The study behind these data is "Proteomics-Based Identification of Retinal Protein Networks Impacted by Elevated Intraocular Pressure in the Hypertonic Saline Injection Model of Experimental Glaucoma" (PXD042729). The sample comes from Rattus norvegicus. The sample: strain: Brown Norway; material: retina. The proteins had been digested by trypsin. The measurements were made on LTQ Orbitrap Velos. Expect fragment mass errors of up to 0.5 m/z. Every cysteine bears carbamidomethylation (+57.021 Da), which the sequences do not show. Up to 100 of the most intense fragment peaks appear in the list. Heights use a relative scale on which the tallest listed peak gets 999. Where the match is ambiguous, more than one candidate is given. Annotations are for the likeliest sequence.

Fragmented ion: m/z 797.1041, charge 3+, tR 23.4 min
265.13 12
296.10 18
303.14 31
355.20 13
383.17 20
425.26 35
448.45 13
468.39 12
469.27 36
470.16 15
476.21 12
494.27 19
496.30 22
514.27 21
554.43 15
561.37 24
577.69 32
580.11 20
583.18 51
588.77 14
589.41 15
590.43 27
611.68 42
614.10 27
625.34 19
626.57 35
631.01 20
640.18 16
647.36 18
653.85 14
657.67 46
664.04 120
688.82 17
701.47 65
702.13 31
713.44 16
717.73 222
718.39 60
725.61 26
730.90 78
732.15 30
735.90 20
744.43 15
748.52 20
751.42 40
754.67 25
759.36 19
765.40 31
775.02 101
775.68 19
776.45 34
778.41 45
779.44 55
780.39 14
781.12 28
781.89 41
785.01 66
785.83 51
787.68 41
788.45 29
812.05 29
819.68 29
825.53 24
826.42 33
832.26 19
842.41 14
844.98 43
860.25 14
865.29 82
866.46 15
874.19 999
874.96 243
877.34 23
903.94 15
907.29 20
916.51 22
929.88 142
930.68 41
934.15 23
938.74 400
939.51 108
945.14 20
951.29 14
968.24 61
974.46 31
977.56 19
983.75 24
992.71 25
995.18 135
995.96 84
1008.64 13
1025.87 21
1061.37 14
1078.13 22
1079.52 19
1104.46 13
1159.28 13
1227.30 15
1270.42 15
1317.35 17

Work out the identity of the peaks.
383.17: b4-H2O+
514.27: b5+
664.04: y19+++
717.73: y14++ or b14-H2O++
751.42: y7-NH3+
775.02: y15++
825.53: y16++
865.29: y17-H2O++ or y17-NH3++
874.19: y17++
929.88: y18-H2O++ or y18-NH3++
938.74: y18++ or y9+
995.18: y19++

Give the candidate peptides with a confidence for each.
1) EASLLEPTDKQPAAGLPGRPVSR [0.99]

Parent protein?
Microtubule-associated protein tau (Mapt, P19332), residues 340 to 362.